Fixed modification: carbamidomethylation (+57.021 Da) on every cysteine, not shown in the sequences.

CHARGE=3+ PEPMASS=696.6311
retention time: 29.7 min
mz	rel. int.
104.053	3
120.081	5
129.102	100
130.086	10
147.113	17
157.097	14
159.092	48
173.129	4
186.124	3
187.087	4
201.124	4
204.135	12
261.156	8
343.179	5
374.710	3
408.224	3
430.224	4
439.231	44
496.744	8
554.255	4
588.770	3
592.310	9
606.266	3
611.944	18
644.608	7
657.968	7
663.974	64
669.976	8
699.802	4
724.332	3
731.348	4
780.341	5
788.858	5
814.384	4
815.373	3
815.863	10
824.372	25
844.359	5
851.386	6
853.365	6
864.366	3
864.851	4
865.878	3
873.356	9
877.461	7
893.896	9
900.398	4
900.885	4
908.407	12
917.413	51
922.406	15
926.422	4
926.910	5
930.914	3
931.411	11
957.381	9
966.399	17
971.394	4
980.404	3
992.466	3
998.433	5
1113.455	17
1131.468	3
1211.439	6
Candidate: GVWAERDS[Phospho]DDERPSFGGK [0.99]
PTMs: phosphorylation on S8
Formula: C85H127N26O34P
Calculated monoisotopic mass: 2086.8746 Da
Mass error: -1.5 ppm
Explained intensity: 77%
Bonds covered: 12 of 17
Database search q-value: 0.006
Neutral mass: 2086.871 Da
Residues whose order the peaks leave open: G1-V2, A4-D7, P13-S14
Marked peaks: 147.113 y1 +K | 204.135 y2 +G | 261.156 y3 +G | 408.224 y4 +F | 592.310 y6 +PS | 374.710 y7++ +R | 877.461 y8 +E | 439.231 y8++ | 496.744 y9++ +D | 554.255 y10++ +D | 873.356 y15++ | 966.399 y16++ +W | 157.097 b2 +GV | 343.179 b3 +W | 814.384 b7 | 1211.439 b10 +S[Phospho]DD | 971.394 b17++ | 130.086 y1-NH3 | 186.124 y2-H2O | 430.224 y8-H2O++ | 588.770 y11-H3PO4++ | 724.332 y13-H3PO4++ | 788.858 y14-H3PO4++ | 824.372 y15-H3PO4++ | 864.851 y15-NH3++ | 917.413 y16-H3PO4++ | 998.433 b9-H3PO4 | 1113.455 b10-H3PO4 | 699.802 b12-H3PO4++ | 893.896 b16-H3PO4++ | 922.406 b17-H3PO4++ | 129.102 a2 | 663.974 prec-H3PO4+++ | 120.081 imm F | 159.092 imm W

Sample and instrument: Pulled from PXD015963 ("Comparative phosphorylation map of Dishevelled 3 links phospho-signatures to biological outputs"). Biological source: Homo sapiens. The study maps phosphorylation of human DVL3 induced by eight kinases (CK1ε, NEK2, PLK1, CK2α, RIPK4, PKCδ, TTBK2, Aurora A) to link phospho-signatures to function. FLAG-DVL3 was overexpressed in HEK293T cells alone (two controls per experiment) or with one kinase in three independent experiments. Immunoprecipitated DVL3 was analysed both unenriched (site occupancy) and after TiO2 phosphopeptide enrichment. Sample details: strain: HEK293T; material: cells, anti-FLAG immunoprecipitate (DVL3 gel band); genotype: FLAG-DVL3 overexpression; treatment: PLK1 co-expression; extract: TiO2 phosphopeptide enrichment. The proteins were cleaved with trypsin. The spectra come from LTQ Orbitrap Elite, and fragmentation was by HCD.